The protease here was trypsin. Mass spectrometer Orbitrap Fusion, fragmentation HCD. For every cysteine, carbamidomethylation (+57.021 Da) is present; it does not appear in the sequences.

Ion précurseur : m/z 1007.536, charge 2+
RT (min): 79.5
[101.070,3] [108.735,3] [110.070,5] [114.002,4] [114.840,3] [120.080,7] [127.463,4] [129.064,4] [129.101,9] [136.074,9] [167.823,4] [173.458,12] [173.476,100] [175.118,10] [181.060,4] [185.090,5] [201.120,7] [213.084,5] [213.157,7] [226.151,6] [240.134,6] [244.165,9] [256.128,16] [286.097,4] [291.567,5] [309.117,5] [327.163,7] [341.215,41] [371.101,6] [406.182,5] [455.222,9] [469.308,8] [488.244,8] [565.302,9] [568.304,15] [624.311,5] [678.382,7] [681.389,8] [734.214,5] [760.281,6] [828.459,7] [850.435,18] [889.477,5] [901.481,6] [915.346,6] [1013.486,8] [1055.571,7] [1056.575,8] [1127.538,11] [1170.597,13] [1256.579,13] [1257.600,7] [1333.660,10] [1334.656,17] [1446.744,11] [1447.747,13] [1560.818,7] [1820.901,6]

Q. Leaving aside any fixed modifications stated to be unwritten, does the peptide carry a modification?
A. None.

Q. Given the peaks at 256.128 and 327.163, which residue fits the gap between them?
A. Gap 71.035: alanine (A), residue mass 71.037.

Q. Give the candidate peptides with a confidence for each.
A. SPAAQLLYDLNPDFKPPK
How sure: 99%

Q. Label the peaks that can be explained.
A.
101.070,immonium Q
120.080,immonium F
129.101,y1-H2O
136.074,immonium Y
185.090,b2
226.151,y2-H2O
244.165,y2
256.128,b3
327.163,b4
341.215,y3
455.222,b5
469.308,y4
488.244,int PDFK
568.304,b6
681.389,b7
828.459,y7
1055.571,y9
1056.575,y9 isotope
1170.597,y10
1333.660,y11
1446.744,y12
1447.747,y12 isotope

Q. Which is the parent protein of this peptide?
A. Ferrochelatase (ROHU_022128, A0A498MW09), residues 366 to 383 (not unique: other genes encoding it, 2).